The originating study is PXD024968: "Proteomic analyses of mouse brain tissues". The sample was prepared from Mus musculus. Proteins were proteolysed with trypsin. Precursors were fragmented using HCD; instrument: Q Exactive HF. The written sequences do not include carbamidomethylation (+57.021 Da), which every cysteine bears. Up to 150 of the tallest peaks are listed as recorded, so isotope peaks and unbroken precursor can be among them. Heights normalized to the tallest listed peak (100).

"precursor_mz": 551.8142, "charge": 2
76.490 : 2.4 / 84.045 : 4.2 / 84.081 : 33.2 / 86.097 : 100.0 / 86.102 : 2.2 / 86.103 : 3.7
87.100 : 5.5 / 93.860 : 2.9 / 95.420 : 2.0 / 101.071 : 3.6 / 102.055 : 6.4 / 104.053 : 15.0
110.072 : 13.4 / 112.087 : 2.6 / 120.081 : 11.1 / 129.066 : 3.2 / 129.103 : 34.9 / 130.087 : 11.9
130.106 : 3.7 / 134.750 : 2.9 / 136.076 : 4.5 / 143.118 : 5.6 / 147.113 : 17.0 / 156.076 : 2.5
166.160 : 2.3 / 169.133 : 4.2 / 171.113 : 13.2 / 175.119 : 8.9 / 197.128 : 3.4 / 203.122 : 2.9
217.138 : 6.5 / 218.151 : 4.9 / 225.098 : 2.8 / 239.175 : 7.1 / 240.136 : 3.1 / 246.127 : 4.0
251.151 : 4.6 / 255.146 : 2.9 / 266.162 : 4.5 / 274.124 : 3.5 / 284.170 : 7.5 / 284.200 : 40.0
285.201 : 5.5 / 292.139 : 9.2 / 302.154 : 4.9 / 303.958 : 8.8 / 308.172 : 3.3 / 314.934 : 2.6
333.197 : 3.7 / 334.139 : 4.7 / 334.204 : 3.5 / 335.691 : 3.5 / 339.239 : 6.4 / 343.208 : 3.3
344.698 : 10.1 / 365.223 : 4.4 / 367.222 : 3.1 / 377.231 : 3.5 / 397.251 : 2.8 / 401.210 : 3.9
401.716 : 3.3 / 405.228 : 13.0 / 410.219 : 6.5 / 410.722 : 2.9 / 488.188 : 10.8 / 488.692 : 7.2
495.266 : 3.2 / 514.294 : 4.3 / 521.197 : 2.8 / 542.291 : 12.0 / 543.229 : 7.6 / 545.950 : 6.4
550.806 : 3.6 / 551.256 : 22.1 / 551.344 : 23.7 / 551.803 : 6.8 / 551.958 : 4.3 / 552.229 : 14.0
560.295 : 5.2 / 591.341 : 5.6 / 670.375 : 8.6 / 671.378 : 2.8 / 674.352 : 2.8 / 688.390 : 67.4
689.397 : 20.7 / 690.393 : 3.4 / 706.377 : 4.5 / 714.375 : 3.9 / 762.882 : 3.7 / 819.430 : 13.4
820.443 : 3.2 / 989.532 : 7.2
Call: IGIMPGHIHK
Posterior probability: 99%
Chemical formula: C50H83N15O11S
Monoisotopic mass: 1101.6117 Da
Precursor mass error: +1.9 ppm
Matched intensity: 60%
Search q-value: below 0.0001
Source protein: Succinate--CoA ligase [ADP/GDP-forming] subunit alpha, mitochondrial (Suclg1, Q9WUM5)
Residues: 183-192
Organism: Mus musculus
Stretches of unproven order: G6-H7
Explained peaks:
mz,ion
84.08,K-NH3 immonium
86.10,L/I immonium
87.10,L/I immonium+i
104.05,M immonium
110.07,H immonium
129.10,y1-H2O
130.09,y1-NH3
130.11,y1-H2O+i
143.12,a2
147.11,y1
171.11,b2
251.15,int(HI)
266.16,y2-H2O
284.17,y2
284.20,b3
285.20,b3+i
292.14,int(PGH)
302.15,int(GIM)
308.17,int(GHI)
344.70,y6(2+)
397.25,y3
405.23,int(PGHI)
410.22,y7(2+)
410.72,y7(2+)+i
495.27,y9(2+)
591.34,y5
688.39,y6
689.40,y6+i
706.38,b7
819.43,y7
989.53,y9